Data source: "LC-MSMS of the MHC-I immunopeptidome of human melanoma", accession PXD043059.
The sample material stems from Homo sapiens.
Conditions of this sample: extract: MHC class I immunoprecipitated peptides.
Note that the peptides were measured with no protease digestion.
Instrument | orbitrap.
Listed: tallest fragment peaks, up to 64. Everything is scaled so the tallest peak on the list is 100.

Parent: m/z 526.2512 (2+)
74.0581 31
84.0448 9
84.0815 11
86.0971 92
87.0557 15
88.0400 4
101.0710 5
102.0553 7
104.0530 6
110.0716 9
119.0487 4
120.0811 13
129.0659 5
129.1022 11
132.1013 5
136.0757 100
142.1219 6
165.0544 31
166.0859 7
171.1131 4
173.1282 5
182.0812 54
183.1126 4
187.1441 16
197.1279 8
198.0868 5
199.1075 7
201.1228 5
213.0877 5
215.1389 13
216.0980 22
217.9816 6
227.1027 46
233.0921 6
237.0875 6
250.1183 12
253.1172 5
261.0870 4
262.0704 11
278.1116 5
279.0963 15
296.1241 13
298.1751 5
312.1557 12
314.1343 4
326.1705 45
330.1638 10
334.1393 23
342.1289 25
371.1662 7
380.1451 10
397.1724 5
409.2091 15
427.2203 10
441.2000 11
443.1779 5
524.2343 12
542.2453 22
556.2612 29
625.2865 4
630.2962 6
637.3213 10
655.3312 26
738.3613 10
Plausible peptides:
1) LTDPEVTNY (confidence 0.99)
Calculated monoisotopic mass: 1050.4870 Da; Precursor mass error: +0.8 ppm; Explained intensity: 71%; Bond coverage: 7 of 8; Protein's organism: Homo sapiens; Precursor neutral mass: 1050.488 Da; Stretches of unproven order: L1-T2
Ion assignments:
mz,ion
84.04,immonium E-H2O
86.10,immonium L/I
87.06,immonium N
88.04,immonium D
102.06,immonium E
136.08,immonium Y
173.13,int(VT-CO)
182.08,y1
183.11,int(VT-H2O)
187.14,a2
197.13,b2-H2O
198.09,int(TN-H2O)
199.11,int(PE-CO)
201.12,int(VT)
213.09,int(DP)
215.14,b2
216.10,int(TN)
227.10,int(PE)
278.11,y2-H2O
279.10,y2-NH3
296.12,y2
312.16,b3-H2O
314.13,int(TDP)
326.17,int(PEV)
330.16,b3
342.13,int(DPE)
380.15,y3-NH3
397.17,y3
409.21,b4-H2O
427.22,b4
441.20,int(DPEV)
443.18,int(TDPE)
556.26,b5
625.29,y5
637.32,b6-H2O
655.33,b6
738.36,b7-H2O